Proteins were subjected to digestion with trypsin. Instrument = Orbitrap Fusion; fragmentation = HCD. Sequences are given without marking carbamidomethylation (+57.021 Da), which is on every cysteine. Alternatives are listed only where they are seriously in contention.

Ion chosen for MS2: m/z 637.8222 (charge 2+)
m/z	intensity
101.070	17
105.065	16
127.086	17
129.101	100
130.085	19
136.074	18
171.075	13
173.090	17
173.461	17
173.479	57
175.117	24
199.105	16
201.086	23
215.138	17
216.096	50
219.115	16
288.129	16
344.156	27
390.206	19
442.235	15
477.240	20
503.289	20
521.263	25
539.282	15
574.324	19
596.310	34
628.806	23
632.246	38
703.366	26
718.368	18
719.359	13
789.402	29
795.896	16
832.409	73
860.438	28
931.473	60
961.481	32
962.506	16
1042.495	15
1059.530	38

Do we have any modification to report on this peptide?
No, none.

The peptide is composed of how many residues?
The peptide is 11 residues long.

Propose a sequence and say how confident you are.
1. SQQVEEALQSR (0.99)

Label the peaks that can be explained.
832.409 y7; 931.473 y8; 216.096 b2; 1059.530 y9; 344.156 b3; 703.366 y6; 521.263 y9-H2O^2; 175.117 y1; 628.806 prec-H2O^2; 503.289 y4; 390.206 y3; 574.324 y5; 101.070 Q immonium

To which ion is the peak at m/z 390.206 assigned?
The peak at m/z 390.206 comes from y3, that is, the last 3 residues (QSR), charge 1+.

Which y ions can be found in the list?
y1, y3, y4, y5, y6, y7, y8 and y9.

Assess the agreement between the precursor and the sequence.
Calculated m/z 637.8204 implies an error of +2.8 ppm.